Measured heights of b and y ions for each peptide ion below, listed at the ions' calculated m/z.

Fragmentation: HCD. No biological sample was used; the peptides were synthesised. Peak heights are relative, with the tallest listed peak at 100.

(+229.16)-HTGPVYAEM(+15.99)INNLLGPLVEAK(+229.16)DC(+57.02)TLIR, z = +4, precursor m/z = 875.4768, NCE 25
(175.1190,3) = y1
(361.2133,5) = b5++
(367.2291,2) = b1
(442.7450,10) = b6++
(478.2636,12) = b7++
(525.2983,2) = b3
(542.7849,23) = b8++
(548.6499,3) = y12+++
(603.3473,1) = y8++
(616.3026,53) = b9++
(662.3654,3) = y5
(667.8686,3) = y9++
(672.8446,21) = b10++
(717.4028,2) = y10++
(721.4194,8) = b5
(729.8661,20) = b11++
(786.8875,30) = b12++
(805.7816,2) = y19+++
(822.4713,32) = y12++
(843.4296,76) = b13++
(850.9820,100) = y13++
(884.4828,9) = b6
(899.9716,28) = b14++
(907.5240,97) = y14++
(926.8292,2) = y22+++
(928.4824,13) = b15++
(955.5199,7) = b7
(964.0660,24) = y15++
(1021.0875,26) = y16++
(1033.5508,2) = b17++
(1078.1090,49) = y17++
(1083.0850,1) = b18++
(1084.5625,10) = b8
(1108.9294,1) = b26+++
(1134.6503,15) = y7
(1208.1687,5) = y19++
(1231.5979,4) = b9
(1272.6899,5) = y20++
(1308.2085,2) = y21++
(1344.6819,4) = b10

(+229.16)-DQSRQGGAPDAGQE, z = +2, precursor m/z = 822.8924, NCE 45
(148.0604,8) = y1
(276.1190,7) = y2
(333.1405,2) = y3
(345.1971,65) = b1
(404.1776,2) = y4
(473.2557,27) = b2
(479.7488,17) = b7++
(515.2674,13) = b8++
(543.2521,2) = y11++
(560.2878,18) = b3
(563.7938,8) = b9++
(616.2573,17) = y6
(621.3073,100) = b10++
(656.8258,3) = b11++
(685.3365,12) = b12++
(716.3889,11) = b4
(901.4689,3) = b6
(958.4904,7) = b7
(1029.5275,5) = b8
(1085.4971,10) = y11
(1172.5291,2) = y12
(1241.6072,11) = b10
(1300.5876,5) = y13

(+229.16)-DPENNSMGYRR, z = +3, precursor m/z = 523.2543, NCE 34
(175.1190,14) = y1
(276.1561,2) = y4++
(341.6763,3) = y5++
(345.1971,43) = b1
(385.1923,3) = y6++
(442.2499,4) = b2
(499.2353,21) = y8++
(551.3049,6) = y4
(571.2925,17) = b3
(612.2830,100) = y10++
(682.3453,3) = y5
(685.3354,11) = b4
(697.3220,9) = b10++
(769.3774,2) = y6
(799.3784,3) = b5
(886.4104,3) = b6

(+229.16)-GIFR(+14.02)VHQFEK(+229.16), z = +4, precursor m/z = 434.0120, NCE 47
(253.1628,2) = y2++
(287.1917,39) = b1
(318.5343,2) = b6+++
(359.2341,100) = b4++
(361.2205,2) = b7+++
(376.2757,84) = y1
(400.2757,63) = b2
(408.7683,17) = b5++
(477.2978,15) = b6++
(505.3183,52) = y2
(541.3270,2) = b7++
(547.3442,40) = b3
(652.3867,8) = y3
(816.5293,3) = b5

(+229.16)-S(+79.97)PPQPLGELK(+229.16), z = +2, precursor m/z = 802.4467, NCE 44
(376.2757,100) = y1
(397.1686,40) = b1
(443.2840,7) = y6++
(489.3598,58) = y2
(604.3660,8) = y9++
(618.4024,14) = y3
(675.4238,53) = y4
(788.5079,15) = y5
(885.5607,79) = y6
(1013.6193,3) = y7
(1110.6720,10) = y8
(1207.7247,8) = y9

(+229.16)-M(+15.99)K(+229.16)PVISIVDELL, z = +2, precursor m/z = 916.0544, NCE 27
(245.1860,3) = y2
(377.2056,2) = b1
(565.8540,6) = b6++
(622.3961,16) = b7++
(671.9302,26) = b8++
(729.4437,37) = b9++
(734.4635,3) = b2
(793.9650,100) = b10++
(850.5071,85) = b11++
(930.5847,2) = b4
(1043.6687,3) = b5
(1243.7848,2) = b7
(1342.8533,1) = b8

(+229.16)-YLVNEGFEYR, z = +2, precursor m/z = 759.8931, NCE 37
(175.1190,100) = y1
(338.1823,89) = y2
(393.2336,81) = b1
(506.3176,61) = b2
(605.3860,47) = b3
(671.3148,53) = y5
(719.4290,39) = b4
(800.3574,7) = y6
(848.4716,19) = b5
(905.4930,46) = b6
(914.4003,26) = y7
(1013.4687,24) = y8
(1052.5614,19) = b7
(1126.5527,42) = y9
(1181.6040,17) = b8
(1344.6674,21) = b9

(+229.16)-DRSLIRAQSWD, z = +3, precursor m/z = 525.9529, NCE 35
(134.0448,67) = y1
(251.1528,100) = b2++
(294.6688,29) = b3++
(320.1241,37) = y2
(345.1971,58) = b1
(351.2108,8) = b4++
(407.7528,12) = b5++
(485.8034,33) = b6++
(521.3220,54) = b7++
(585.3513,33) = b8++
(616.3307,79) = y10++
(628.8672,75) = b9++
(721.9069,12) = b10++
(875.4370,12) = y7
(988.5211,25) = y8
(1075.5531,25) = y9

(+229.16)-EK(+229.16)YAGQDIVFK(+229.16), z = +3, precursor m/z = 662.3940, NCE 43
(358.7390,13) = b2++
(359.2128,19) = b1
(376.2757,41) = y1
(440.2707,13) = b3++
(475.7892,12) = b4++
(504.2999,9) = b5++
(523.3442,51) = y2
(568.3292,13) = b6++
(622.4125,22) = y3
(625.8427,100) = b7++
(682.3847,5) = b8++
(716.4707,5) = b2
(731.9189,2) = b9++
(735.4966,9) = y4
(850.5236,4) = y5
(879.5340,4) = b3
(950.5712,3) = b4
(1007.5926,1) = b5
(1035.6036,2) = y7
(1106.6407,2) = y8
(1135.6511,1) = b6
(1250.6781,8) = b7

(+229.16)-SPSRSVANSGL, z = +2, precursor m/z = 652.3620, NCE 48
(132.1019,40) = y1
(189.1234,32) = y2
(276.1554,10) = y3
(317.2022,100) = b1
(372.7137,16) = b5++
(390.1983,3) = y4
(414.2550,3) = b2
(422.2479,6) = b6++
(457.7665,6) = b7++
(461.2354,2) = y5
(501.2870,31) = b3
(514.7880,8) = b8++
(558.3040,4) = b9++
(560.3038,3) = y6
(586.8147,1) = b10++
(657.3881,5) = b4
(744.4202,2) = b5
(803.4370,3) = y8
(843.4886,2) = b6
(890.4690,2) = y9
(987.5218,15) = y10
(1028.5686,3) = b8
(1115.6007,1) = b9